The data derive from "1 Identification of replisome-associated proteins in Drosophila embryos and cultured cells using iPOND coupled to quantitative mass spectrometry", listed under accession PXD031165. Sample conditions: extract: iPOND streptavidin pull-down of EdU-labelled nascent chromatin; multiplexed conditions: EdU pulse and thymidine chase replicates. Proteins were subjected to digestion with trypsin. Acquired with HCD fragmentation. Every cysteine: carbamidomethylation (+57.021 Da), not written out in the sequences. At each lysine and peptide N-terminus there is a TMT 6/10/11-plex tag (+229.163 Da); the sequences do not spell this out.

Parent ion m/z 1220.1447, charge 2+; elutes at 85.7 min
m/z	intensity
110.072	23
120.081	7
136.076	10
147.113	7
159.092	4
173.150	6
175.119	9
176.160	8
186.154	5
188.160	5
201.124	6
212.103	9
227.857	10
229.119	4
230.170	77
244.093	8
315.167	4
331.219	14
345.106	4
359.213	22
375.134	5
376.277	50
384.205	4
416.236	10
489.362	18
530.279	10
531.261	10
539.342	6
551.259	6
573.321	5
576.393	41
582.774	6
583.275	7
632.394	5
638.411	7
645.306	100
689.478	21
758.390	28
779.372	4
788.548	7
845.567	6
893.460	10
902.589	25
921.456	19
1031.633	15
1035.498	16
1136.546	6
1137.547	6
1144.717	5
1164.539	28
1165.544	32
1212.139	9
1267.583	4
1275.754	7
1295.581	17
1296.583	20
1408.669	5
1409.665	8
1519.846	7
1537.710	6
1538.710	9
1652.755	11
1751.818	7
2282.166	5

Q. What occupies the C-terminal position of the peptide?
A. K (lysine).

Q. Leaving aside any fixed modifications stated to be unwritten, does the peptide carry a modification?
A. No, none to report.

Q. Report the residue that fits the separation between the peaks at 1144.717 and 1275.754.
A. A residue mass of 131.040, that of methionine (M), matches the observed gap of 131.037.

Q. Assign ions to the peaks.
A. y1 +K at 376.277, y2 +L at 489.362, y3 +S at 576.393, y4 +I at 689.478, y5 +V at 788.548, y6 +G at 845.567, y7 +G at 902.589, y8 +E at 1031.633, y9 +I at 1144.717, y10 +M at 1275.754, b1 +E at 359.213, b2 +G at 416.236, b3 +N at 530.279, b4 +D at 645.306, b5 +L at 758.390, b6 +Y at 921.456, b7 +N at 1035.498, b8 +E at 1164.539, b9 +M at 1295.581, b10 +I at 1408.669, b11 +E at 1537.710, a1 at 331.219, a6 at 893.460, a8 at 1136.546, a9 at 1267.583, int. IS at 201.124, int. DL at 229.119, int. NE at 244.093, int. NEM at 375.134, imm. Y at 136.076, intact tag at 230.170, a8 13C at 1137.547, b8 13C at 1165.544, b9 13C at 1296.583, b10 13C at 1409.665, b11 13C at 1538.710

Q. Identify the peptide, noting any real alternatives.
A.
* EGNDLYNEMIEGGVISLK | 99%

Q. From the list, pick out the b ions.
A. b1, b2, b3, b4, b5, b6, b7, b8, b9, b10 and b11.

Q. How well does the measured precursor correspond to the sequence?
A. The computed m/z is 1220.1457; the error is therefore -0.8 ppm.

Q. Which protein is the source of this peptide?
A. ATP synthase subunit beta, mitochondrial (ATPsynbeta, Q05825), residues 219 to 236; it is shared, with other genes numbering 1.